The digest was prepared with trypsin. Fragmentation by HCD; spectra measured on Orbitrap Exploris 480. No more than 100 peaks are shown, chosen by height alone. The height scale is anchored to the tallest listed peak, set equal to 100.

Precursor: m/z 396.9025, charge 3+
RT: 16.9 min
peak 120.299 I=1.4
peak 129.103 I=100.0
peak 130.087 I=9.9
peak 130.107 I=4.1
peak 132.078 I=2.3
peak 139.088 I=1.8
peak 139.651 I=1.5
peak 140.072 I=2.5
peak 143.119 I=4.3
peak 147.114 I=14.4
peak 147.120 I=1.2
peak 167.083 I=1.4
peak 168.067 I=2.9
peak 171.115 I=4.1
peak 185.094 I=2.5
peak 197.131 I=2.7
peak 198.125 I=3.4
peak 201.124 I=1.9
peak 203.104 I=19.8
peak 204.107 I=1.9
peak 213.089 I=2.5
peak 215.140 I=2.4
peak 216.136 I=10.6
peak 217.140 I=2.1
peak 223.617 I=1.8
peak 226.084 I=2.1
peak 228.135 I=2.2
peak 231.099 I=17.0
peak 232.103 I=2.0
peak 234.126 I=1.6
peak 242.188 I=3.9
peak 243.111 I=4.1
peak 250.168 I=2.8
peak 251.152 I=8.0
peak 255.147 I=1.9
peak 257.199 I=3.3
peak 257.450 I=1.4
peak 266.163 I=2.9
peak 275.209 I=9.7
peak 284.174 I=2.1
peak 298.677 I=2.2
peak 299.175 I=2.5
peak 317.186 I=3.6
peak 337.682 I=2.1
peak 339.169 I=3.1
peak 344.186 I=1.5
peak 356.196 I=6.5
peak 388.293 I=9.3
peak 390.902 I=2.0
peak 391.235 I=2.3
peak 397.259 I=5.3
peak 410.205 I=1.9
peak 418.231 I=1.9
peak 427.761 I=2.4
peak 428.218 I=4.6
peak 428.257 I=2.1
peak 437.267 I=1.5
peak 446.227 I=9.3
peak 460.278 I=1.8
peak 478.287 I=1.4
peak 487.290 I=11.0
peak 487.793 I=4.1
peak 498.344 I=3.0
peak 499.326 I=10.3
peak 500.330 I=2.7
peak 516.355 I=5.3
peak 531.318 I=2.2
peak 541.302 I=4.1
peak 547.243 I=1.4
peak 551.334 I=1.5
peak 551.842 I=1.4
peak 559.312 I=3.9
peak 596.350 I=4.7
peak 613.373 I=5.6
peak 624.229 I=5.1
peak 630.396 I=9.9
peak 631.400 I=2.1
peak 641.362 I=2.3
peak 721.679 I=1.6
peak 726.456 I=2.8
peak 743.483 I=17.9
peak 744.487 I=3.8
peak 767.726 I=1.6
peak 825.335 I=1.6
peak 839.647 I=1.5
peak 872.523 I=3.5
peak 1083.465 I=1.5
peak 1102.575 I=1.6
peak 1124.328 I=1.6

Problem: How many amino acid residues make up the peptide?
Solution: It has 10 residues.

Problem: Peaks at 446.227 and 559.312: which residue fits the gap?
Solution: The gap equals 113.085 and corresponds to leucine or isoleucine (L/I), which has a residue mass of 113.084.

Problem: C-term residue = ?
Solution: K, lysine.

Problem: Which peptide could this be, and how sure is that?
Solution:
#1 SKTELNQLKK (very high)

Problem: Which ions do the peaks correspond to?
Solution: y1 (147.114), y2 (275.209), y3 (388.293), y4 (516.355), y5 (630.396), y6 (743.483), y7 (872.523), y8(2+) (487.290), y9(2+) (551.334), b2 (216.136), b3 (317.186), b4 (446.227), b4(2+) (223.617), b5 (559.312), y1-H2O (129.103), y1-NH3 (130.087), y2-H2O (257.199), y4-H2O (498.344), y4-NH3 (499.326), y4-NH3(2+) (250.168), y5-NH3 (613.373), y6-NH3 (726.456), y7-H2O(2+) (427.761), y7-NH3(2+) (428.257), y8-H2O(2+) (478.287), b2-H2O (198.125), b3-H2O (299.175), b4-H2O (428.218), b5-H2O (541.302), a4 (418.231), a5 (531.318), p-H2O(3+) (390.902), int(TEL) (344.186), int(LNQ) (356.196), y1-H2O isotope (130.107), b2 isotope (217.140), p-H2O(3+) isotope (391.235), y8(2+) isotope (487.793), y4-NH3 isotope (500.330), y5 isotope (631.400), y6 isotope (744.487)